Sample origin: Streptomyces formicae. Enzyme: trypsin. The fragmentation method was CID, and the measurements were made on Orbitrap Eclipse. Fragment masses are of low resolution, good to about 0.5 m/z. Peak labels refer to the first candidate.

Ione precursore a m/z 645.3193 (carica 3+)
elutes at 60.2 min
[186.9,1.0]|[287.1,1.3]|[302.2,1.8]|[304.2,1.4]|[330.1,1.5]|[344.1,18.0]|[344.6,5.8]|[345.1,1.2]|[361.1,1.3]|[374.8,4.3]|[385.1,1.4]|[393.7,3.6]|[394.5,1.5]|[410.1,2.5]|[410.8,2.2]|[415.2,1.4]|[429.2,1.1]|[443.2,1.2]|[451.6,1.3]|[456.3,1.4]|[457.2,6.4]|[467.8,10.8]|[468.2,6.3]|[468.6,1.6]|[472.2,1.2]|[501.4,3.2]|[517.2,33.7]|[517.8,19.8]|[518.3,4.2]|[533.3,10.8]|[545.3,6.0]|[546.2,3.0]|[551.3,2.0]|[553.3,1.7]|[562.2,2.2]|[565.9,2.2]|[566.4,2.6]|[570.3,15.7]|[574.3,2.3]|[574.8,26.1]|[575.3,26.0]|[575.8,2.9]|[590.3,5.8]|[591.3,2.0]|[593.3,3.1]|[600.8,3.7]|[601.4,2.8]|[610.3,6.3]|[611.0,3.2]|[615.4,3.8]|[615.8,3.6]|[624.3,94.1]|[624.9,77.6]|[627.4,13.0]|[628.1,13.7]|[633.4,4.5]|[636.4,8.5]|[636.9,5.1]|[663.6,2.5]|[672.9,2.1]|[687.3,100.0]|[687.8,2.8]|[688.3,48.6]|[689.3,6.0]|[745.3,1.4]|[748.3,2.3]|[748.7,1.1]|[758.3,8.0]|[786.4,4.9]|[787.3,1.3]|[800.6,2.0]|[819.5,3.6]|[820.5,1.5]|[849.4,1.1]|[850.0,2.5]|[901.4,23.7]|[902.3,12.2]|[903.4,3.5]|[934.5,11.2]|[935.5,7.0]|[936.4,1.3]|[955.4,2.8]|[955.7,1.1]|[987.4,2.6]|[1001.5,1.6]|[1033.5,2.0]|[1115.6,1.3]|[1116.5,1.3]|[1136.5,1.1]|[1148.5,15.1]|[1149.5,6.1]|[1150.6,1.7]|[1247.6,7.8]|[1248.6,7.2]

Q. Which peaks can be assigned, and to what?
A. y3-NH3 or y7^2+ 344.1; y8^2+ 393.7; b2-H2O 457.2; b7^2+ 467.8; b8^2+ 517.2; y5 533.3; b3 562.2; b9-H2O^2+ 565.9; b9^2+ 574.8; y6 590.3; y6 M+1 591.3; b10^2+ 624.3; b4 633.4; b11^2+ 672.9; y7 687.3; b5 748.3; y8 786.4; y8 M+1 787.3; b6 819.5; b6 M+1 820.5; y9 901.4; y9 M+1 902.3; b7 934.5; b7 M+1 935.5; b8 1033.5; b9 1148.5; b9 M+1 1149.5; b10 1247.6; b10 M+1 1248.6

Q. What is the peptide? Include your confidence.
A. [+304.2071]-LGSADADVDVPGGDADR
Match confidence: confident

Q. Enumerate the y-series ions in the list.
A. y5, y6, y7, y8 and y9.